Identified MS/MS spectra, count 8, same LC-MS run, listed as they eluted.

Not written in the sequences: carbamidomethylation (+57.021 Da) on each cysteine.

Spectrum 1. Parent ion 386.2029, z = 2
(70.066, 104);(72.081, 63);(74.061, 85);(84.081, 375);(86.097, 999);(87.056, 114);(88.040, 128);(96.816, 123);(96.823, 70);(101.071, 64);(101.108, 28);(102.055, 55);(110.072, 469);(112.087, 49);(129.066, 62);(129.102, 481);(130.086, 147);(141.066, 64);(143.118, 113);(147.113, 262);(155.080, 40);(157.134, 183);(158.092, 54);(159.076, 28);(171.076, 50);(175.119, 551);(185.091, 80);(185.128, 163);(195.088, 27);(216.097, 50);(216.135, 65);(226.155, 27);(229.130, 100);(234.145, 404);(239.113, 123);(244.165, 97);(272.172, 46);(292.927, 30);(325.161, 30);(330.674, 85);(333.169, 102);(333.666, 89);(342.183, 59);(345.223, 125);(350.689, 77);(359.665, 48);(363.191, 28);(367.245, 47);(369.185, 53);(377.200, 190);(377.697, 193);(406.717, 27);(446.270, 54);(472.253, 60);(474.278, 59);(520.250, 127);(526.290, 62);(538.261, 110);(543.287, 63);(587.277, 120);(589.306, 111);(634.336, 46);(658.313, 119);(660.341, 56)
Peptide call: HTIADSK
Match probability: 98%
Precursor error: -1.3 ppm
Annotated peaks:
- 86.10: Imm-L/I
- 129.10: y1-H2O
- 110.07: Imm-H
- 234.15: y2
- 84.08: Imm-K-NH3
- 147.11: y1
- 377.20: p-H2O 2+
- 130.09: y1-NH3
- 88.04: Imm-D
- 520.25: b5-H2O
- 239.11: b2
- 538.26: b5
- 74.06: Imm-T
- 216.14: y2-H2O
- 634.34: y6
- 101.11: Imm-K

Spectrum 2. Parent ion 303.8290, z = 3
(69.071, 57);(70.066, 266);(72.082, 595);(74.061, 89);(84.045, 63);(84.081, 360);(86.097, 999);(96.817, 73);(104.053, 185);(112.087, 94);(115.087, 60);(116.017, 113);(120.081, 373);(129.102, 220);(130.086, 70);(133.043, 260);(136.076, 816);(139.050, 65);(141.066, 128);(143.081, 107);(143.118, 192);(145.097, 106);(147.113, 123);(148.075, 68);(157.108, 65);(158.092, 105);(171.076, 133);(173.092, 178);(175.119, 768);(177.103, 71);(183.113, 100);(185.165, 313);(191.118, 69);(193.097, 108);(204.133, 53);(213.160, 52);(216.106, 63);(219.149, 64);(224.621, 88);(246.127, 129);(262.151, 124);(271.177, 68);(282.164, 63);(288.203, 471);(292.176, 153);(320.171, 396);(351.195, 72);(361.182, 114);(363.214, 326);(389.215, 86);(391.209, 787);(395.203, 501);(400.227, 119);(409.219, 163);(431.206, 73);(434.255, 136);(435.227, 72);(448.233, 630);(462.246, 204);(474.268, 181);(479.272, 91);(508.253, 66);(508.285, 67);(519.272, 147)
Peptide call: RYAACIR
Match probability: 99%
Precursor error: +0.1 ppm
Annotated peaks:
- 86.10: Imm-L/I
- 136.08: Imm-Y
- 391.21: b3
- 175.12: y1
- 448.23: y3
- 288.20: y2
- 320.17: b2
- 363.21: a3
- 133.04: Imm-C(cam)
- 462.25: b4
- 292.18: a2
- 519.27: y4
- 143.08: int(AA)
- 158.09: y1-NH3
- 112.09: Imm-R-NH3
- 224.62: y3 2+
- 431.21: y3-NH3
- 271.18: y2-NH3
- 157.11: y1-H2O
- 216.11: y3-NH3 2+
- 115.09: int(AA-CO)

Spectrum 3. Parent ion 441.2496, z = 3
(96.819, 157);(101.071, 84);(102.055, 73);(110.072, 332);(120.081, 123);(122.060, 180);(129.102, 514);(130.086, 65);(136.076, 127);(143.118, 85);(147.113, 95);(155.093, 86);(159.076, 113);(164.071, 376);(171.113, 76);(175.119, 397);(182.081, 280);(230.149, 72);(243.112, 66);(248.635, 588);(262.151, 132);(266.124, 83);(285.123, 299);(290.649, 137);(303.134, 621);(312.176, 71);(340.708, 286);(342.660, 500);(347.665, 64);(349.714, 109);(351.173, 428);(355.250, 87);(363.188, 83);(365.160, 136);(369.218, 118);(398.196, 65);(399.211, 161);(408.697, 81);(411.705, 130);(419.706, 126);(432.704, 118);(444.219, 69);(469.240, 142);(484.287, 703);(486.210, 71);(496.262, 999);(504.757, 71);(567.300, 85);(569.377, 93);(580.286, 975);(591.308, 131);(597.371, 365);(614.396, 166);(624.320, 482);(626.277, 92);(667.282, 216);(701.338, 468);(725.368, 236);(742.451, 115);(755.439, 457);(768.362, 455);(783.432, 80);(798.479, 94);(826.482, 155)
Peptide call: RVVEITGAPSHR
Match probability: 99%
Precursor error: +0.6 ppm
Annotated peaks:
- 496.26: y4
- 484.29: b4
- 248.64: y4 2+
- 624.32: y6
- 755.44: b7
- 175.12: y1
- 597.37: b5
- 110.07: Imm-H
- 340.71: b6-H2O 2+
- 725.37: y7
- 399.21: y3
- 826.48: b8
- 120.08: b2-NH3 2+
- 369.22: b7-H2O 2+
- 159.08: int(TG)
- 349.71: b6 2+
- 798.48: a8
- 569.38: a5
- 567.30: y5
- 363.19: y7 2+
- 102.06: Imm-E
- 312.18: y2

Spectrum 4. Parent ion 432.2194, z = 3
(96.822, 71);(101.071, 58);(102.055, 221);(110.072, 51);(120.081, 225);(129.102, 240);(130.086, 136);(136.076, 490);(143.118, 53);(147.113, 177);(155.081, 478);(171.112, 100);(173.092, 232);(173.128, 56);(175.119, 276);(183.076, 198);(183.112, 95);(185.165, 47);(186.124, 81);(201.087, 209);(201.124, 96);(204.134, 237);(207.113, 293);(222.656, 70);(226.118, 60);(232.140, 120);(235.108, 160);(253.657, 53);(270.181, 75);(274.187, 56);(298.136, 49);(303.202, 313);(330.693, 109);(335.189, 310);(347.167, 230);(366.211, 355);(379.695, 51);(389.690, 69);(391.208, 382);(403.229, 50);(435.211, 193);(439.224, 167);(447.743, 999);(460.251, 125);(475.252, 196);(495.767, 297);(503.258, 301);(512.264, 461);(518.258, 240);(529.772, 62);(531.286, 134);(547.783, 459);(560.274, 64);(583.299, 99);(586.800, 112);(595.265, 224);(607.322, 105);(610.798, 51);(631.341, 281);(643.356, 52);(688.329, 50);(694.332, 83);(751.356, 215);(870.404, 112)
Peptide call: EAAEYASEIRR
Match probability: 99%
Precursor error: +3.9 ppm
Annotated peaks:
- 447.74: y7 2+
- 136.08: Imm-Y
- 512.26: y8 2+
- 547.78: y9 2+
- 366.21: y6 2+
- 503.26: y8-H2O 2+
- 207.11: int(YA-CO)
- 175.12: y1
- 173.09: a2
- 102.06: a1
- 201.09: b2
- 183.08: b2-H2O
- 235.11: int(YA)
- 330.69: y5 2+
- 583.30: y10 2+
- 222.66: y3 2+
- 643.36: y5-NH3

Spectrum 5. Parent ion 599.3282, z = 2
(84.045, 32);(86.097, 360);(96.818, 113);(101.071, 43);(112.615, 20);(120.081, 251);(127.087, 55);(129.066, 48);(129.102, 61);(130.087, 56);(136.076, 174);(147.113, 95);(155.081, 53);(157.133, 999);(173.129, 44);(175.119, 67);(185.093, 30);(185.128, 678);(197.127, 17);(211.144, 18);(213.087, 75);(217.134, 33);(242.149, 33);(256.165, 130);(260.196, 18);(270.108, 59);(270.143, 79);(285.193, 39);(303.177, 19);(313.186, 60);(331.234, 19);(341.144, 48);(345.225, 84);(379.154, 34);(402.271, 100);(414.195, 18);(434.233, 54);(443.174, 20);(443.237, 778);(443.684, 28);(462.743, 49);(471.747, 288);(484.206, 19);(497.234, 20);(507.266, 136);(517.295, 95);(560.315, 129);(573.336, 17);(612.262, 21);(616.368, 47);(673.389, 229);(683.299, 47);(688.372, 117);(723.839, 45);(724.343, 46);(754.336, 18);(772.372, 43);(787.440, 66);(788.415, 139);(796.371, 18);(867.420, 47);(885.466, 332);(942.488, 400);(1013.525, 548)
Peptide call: AIAGPDGVDAAIK
Match probability: 99%
Precursor error: +1.5 ppm
Annotated peaks:
- 157.13: a2
- 443.24: y9 2+
- 185.13: b2
- 1013.53: y11
- 942.49: y10
- 86.10: Imm-L/I
- 885.47: y9
- 471.75: y10 2+
- 673.39: y7
- 788.42: y8
- 507.27: y11 2+
- 256.17: b3
- 402.27: y4
- 517.30: y5
- 147.11: y1
- 213.09: int(PD)
- 129.10: y1-H2O
- 313.19: b4
- 270.11: int(GPD)
- 130.09: y1-NH3
- 127.09: int(GP-CO)
- 434.23: y9-H2O 2+
- 155.08: int(GP)
- 462.74: y10-H2O 2+
- 341.14: int(AGPD)
- 129.07: int(AG)
- 616.37: y6
- 867.42: b10
- 101.07: int(AG-CO)
- 285.19: a4
- 242.15: int(IAG)
- 185.09: int(PD-CO)
- 331.23: y3
- 484.21: int(PDGVD)
- 260.20: y2

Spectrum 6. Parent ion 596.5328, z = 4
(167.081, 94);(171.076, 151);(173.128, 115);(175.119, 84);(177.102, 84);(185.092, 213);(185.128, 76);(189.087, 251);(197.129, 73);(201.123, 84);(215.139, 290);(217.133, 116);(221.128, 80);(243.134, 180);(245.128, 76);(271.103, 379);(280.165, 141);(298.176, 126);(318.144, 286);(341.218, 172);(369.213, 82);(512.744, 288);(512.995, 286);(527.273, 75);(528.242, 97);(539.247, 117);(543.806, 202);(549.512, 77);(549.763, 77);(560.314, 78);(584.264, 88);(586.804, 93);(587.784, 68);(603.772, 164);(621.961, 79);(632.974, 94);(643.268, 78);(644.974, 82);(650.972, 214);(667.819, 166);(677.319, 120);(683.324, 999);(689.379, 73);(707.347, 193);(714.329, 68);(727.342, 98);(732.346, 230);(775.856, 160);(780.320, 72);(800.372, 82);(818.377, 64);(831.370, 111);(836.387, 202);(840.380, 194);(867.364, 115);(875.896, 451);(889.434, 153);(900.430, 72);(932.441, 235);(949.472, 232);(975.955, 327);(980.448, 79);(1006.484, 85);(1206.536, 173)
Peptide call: STFPSLAETDKPELSHDEKHD
Match probability: 99%
Precursor error: +1.9 ppm
Annotated peaks:
- 683.32: y18 3+
- 875.90: y15 2+
- 271.10: y2
- 975.96: y17 2+
- 215.14: int(EL-CO)
- 512.74: y18 4+
- 318.14: b3-H2O
- 513.00: y18 4+ M+1
- 189.09: b2
- 932.44: y16 2+
- 732.35: y19 3+
- 650.97: y17 3+
- 185.09: int(PS)
- 840.38: y14 2+
- 243.13: int(EL)
- 1206.54: y10
- 667.82: y11 2+
- 603.77: y10 2+
- 775.86: y13 2+
- 171.08: b2-H2O
- 280.17: int(PSL-H2O)
- 298.18: int(PSL)
- 217.13: int(FP-CO)
- 173.13: int(SL-CO)
- 867.36: y7
- 831.37: y14-H2O 2+
- 528.24: y4
- 167.08: int(PS-H2O)
- 584.26: y15 3+
- 201.12: int(SL)
- 369.21: int(PSLA)
- 980.45: y8
- 621.96: y16 3+
- 643.27: y5
- 549.51: y19 4+
- 549.76: y19 4+ M+1
- 245.13: int(FP)
- 185.13: int(LA)
- 780.32: y6

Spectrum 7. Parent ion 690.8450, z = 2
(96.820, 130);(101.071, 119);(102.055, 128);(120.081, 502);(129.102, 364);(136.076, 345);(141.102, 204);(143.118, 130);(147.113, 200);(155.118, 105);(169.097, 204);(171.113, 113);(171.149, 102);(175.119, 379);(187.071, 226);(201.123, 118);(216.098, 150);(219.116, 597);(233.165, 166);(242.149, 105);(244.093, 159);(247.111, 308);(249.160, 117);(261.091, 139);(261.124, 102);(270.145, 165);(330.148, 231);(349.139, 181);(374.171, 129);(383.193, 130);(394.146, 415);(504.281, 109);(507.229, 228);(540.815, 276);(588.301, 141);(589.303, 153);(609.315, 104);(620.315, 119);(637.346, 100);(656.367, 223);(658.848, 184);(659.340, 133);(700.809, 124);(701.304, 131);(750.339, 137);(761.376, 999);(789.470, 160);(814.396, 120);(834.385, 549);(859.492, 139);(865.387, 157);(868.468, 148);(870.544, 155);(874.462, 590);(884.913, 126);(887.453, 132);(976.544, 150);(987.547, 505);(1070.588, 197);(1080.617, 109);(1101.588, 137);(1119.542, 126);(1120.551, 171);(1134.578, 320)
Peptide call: M[Oxidation]VM[Oxidation]LLAGEESIR
Match probability: 99%
Precursor error: -2.5 ppm
Annotated peaks:
- 761.38: y7
- 219.12: a2
- 874.46: y8
- 987.55: y9
- 394.15: b3
- 175.12: y1
- 1134.58: y10
- 247.11: b2
- 330.15: b3-CH4SO
- 507.23: b4
- 1070.59: y10-CH4SO
- 658.85: p-CH4SO 2+
- 102.06: Imm-E
- 620.32: b5
- 504.28: y4
- 242.15: int(LAG)

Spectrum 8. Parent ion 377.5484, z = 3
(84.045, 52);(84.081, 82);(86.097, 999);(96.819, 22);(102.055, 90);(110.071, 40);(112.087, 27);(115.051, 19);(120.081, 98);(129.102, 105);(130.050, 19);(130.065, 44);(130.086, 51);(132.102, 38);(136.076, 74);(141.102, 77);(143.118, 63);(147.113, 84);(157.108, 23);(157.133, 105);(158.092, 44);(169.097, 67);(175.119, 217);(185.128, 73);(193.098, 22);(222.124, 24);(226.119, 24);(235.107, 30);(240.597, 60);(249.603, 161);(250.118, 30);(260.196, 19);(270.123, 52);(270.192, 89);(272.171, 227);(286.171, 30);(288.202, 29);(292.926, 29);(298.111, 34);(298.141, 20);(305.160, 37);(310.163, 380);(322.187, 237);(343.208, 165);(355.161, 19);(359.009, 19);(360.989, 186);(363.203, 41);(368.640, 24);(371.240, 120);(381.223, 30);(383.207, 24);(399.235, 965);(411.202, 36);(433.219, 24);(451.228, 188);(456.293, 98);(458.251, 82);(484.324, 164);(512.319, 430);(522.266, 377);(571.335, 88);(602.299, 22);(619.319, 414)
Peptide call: RLEIPAEFR
Match probability: 99%
Precursor error: -0.9 ppm
Annotated peaks:
- 86.10: Imm-L/I
- 399.24: b3
- 512.32: b4
- 619.32: y5
- 310.16: y5 2+
- 522.27: y4
- 322.19: y2
- 175.12: y1
- 451.23: y3
- 484.32: a4
- 371.24: a3
- 120.08: Imm-F
- 102.06: Imm-E
- 270.19: b2
- 141.10: int(PA-CO)
- 169.10: int(PA)
- 84.05: Imm-E-H2O
- 158.09: y1-NH3
- 305.16: y2-NH3
- 381.22: b3-H2O
- 112.09: Imm-R-NH3
- 226.12: y3 2+
- 433.22: y3-H2O
- 157.11: y1-H2O
- 602.30: y5-NH3
- 298.14: int(PAE)

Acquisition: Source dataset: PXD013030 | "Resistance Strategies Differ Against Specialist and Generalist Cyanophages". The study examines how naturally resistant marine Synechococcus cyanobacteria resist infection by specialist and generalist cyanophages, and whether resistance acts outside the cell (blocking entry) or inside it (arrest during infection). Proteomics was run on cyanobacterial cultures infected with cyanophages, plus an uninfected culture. Recorded for this sample: organism: Synechococcus; treatment: uninfected. Protease for the digest: trypsin. For these measurements the instrument was Q Exactive and fragmentation was done by HCD.